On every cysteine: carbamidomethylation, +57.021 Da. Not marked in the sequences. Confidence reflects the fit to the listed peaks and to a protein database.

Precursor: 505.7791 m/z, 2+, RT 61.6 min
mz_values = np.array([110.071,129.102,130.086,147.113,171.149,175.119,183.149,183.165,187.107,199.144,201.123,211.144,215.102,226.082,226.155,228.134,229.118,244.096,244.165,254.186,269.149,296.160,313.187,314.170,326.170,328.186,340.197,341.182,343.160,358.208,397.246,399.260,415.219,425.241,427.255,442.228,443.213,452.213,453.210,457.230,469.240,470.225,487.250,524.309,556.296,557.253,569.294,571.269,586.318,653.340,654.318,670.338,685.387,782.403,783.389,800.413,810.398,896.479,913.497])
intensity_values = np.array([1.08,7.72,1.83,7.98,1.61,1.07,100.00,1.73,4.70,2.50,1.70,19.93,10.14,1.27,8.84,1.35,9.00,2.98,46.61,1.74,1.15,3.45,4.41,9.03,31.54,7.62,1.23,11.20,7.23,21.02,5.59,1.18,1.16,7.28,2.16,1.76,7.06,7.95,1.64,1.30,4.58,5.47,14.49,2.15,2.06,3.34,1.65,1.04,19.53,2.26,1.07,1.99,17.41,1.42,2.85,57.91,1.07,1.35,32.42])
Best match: PLDVVENPK 99%
Modifications: none | Elemental formula: C45H75N11O15 | Intensity explained: 91% | Backbone bonds with an ion: 8 of 8 | From protein: DL-methionine transporter subunit periplasmic-binding component of ABC superfamily (metQ, Q1LQF4) | Protein positions: 162-170 | Organism: Cupriavidus metallidurans
Peak labels:
- 129.102: y1-H2O
- 130.086: y1-NH3
- 147.113: y1
- 171.149: int VV-CO
- 183.149: a2
- 187.107: int DV-CO
- 199.144: int VV
- 201.123: int LD-CO
- 211.144: b2
- 215.102: int DV
- 226.155: y2-H2O
- 229.118: int LD
- 244.165: y2
- 314.170: int DVV
- 326.170: b3
- 328.186: int LDV
- 340.197: y3-H2O
- 341.182: y3-NH3
- 343.160: int VEN
- 358.208: y3
- 397.246: a4
- 425.241: b4
- 427.255: int LDVV
- 442.228: int VVEN
- 443.213: int DVVE
- 469.240: y4-H2O
- 470.225: y4-NH3
- 487.250: y4
- 524.309: b5
- 569.294: y5-NH3
- 586.318: y5
- 685.387: y6
- 782.403: y7-H2O
- 783.389: y7-NH3
- 800.413: y7
- 896.479: y8-NH3
- 913.497: y8

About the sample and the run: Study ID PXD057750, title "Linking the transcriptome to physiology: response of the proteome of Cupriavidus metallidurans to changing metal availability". Derived from Cupriavidus metallidurans CH34. Conditions of this sample: medium: Tris-buffered mineral salt medium with sodium gluconate. Digestion protease: trypsin. Mass spectrometer: Orbitrap Exploris 480. Fragmentation method: HCD.